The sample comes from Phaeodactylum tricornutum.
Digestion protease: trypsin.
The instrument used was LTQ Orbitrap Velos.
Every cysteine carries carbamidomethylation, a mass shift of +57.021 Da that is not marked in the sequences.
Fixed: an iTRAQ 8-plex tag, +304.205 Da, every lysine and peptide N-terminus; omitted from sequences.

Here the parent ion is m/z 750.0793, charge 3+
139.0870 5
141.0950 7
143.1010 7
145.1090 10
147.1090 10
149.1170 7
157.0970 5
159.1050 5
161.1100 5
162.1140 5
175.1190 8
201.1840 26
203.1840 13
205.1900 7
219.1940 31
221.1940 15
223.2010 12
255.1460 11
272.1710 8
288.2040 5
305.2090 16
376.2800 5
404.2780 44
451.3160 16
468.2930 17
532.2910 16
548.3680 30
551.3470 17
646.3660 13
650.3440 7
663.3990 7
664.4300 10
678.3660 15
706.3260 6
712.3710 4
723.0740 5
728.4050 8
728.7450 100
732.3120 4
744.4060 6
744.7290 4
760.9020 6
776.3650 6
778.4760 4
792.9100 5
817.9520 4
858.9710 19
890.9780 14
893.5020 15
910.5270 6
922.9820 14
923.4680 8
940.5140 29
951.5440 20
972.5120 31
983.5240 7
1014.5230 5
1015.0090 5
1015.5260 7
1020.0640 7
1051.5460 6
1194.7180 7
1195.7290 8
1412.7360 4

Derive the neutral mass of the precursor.
It comes to 2247.216 Da, via (m/z − 1.00728) × 3.

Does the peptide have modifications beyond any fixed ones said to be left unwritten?
Yes. The peptide carries the following: oxidation on M11.

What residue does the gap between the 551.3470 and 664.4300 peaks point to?
It works out to 113.0830, which fits leucine or isoleucine (L/I) (residue mass 113.0841).

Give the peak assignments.
175.12 = y1 | 255.15 = y2-NH3 | 272.17 = y2 | 376.28 = a1 | 404.28 = b1 | 468.29 = y4-CH4SO | 532.29 = y4 | 551.35 = b2 | 646.37 = y8-CH4SO++ | 663.40 = b6++ | 664.43 = b3 | 678.37 = y8++ | 728.75 = prec-CH4SO+++ | 744.41 = prec-NH3+++ | 760.90 = y10-CH4SO++ | 776.37 = y6 | 778.48 = b4 | 792.91 = y10++ | 858.97 = b9++ | 890.98 = y12-CH4SO++ | 893.50 = b5 | 922.98 = y12++

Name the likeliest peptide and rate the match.
VFINDKFEDLM(+15.99)PR (0.99)

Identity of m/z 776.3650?
Peak at m/z 776.3650, assigned y6: the last 6 residues (EDLMPR), charge 1+.

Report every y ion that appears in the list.
y1, y2, y4, y6, y8, y10 and y12.